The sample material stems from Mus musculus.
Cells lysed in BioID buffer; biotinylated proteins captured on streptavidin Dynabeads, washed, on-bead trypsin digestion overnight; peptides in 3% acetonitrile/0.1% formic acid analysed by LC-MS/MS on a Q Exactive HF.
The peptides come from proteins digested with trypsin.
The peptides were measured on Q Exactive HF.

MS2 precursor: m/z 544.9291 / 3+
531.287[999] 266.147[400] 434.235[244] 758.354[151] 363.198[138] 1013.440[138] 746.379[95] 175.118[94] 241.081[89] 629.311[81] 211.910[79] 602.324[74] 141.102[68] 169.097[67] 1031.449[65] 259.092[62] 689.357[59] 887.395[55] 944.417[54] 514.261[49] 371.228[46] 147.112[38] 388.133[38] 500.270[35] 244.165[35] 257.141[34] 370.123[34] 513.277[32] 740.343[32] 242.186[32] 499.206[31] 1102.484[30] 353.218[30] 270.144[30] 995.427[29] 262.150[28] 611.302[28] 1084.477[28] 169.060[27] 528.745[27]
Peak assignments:
* 175.118 = y1+ +R
* 262.150 = y2+ +S
* 363.198 = y3+ +T
* 434.235 = y4+ +A
* 531.287 = y5+ +P
* 266.147 = y5++
* 602.324 = y6+ +A
* 689.357 = y7+ +S
* 746.379 = y8+ +G
* 242.186 = b2+ +KL
* 371.228 = b3+ +E
* 500.270 = b4+ +E
* 629.311 = b5+ +E
* 758.354 = b6+ +E
* 887.395 = b7+ +E
* 944.417 = b8+ +G
* 1031.449 = b9+ +S
* 1102.484 = b10+ +A
* 513.277 = y5-H2O+
* 514.261 = y5-NH3+
* 257.141 = y5-H2O++
* 353.218 = b3-H2O+
* 611.302 = b5-H2O+
* 740.343 = b6-H2O+
* 1013.440 = b9-H2O+
* 1084.477 = b10-H2O+
* 141.102 = int AP-CO
* 169.097 = int AP
* 241.081 = int EE-H2O
* 259.092 = int EE
* 270.144 = int PAT
* 370.123 = int EEE-H2O
* 388.133 = int EEE
Best hit: KLEEEEEGSAPATSR
Chance of being right: 99%
Other possibilities: none found
Modifications: none | Explained intensity: 93% | Backbone bonds with an ion: 13 of 14 | Protein: Targeting protein for Xklp2 (Tpx2, A2APB8) | Residues: 168-182 | Taxon: Mus musculus | Order taken from the database: K1-L2